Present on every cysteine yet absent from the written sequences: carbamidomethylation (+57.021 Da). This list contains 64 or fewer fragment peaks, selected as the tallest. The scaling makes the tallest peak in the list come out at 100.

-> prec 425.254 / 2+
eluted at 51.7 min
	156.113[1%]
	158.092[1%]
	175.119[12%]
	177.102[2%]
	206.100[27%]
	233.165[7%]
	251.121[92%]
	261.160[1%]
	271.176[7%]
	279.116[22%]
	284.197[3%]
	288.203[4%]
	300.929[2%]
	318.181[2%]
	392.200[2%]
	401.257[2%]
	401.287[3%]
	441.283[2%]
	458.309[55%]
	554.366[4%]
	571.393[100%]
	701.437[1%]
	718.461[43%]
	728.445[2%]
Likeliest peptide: MFLGILR [possible, 50%]; or MFLGLIR [possible, 50%]
I/L variants: identical fragment masses.
Observed mass: 848.493 Da
Matched peaks, assuming the first: 175.119 y1 | 288.203 y2 | 401.287 y3 | 458.309 y4 | 571.393 y5 | 718.461 y6 | 279.116 b2 | 392.200 b3 | 158.092 y1-NH3 | 271.176 y2-NH3 | 441.283 y4-NH3 | 554.366 y5-NH3 | 701.437 y6-NH3 | 251.121 a2 | 233.165 internal FL-CO | 261.160 internal FL | 284.197 internal LGI | 318.181 internal FLG

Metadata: Sample conditions: organism: Botrytis cinerea; strain: B05.10; material: mycelium; genotype: wild type; medium: YEPD; extract: anti-lactyllysine enriched tryptic peptides. Cleaved with trypsin. Instrument: Q Exactive HF, HCD.